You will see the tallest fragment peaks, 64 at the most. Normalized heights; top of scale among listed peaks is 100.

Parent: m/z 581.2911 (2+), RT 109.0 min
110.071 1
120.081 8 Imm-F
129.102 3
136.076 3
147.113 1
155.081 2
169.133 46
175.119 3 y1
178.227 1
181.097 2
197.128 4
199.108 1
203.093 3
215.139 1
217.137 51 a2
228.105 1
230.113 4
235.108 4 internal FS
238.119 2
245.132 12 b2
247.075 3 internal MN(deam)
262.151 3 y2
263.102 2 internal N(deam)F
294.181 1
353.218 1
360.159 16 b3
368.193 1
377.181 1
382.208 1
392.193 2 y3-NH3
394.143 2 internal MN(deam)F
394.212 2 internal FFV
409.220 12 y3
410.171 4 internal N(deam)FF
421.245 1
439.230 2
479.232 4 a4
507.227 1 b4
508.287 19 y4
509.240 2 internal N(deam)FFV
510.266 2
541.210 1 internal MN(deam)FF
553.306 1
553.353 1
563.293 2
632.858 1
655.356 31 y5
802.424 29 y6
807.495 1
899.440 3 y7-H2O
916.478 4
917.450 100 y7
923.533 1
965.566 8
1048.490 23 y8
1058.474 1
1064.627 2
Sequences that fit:
1) LMN(deam)FFVFSR	99%
PTMs: deamidation on N3
Molecular formula: C56H80N12O13S
Error: -1.0 ppm
Cleavages seen: 8 of 8
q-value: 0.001
From protein: Mesoderm-specific transcript homolog protein (MEST, Q5EB52)
Protein positions: 207-215
Neutral mass: 1160.568 Da
Order not fixed by the main ion series: none

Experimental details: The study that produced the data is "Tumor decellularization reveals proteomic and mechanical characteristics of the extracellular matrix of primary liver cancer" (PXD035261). The biological material was derived from Homo sapiens. Proteolytic enzyme: trypsin. Precursors were fragmented using HCD; instrument: Orbitrap Fusion Lumos.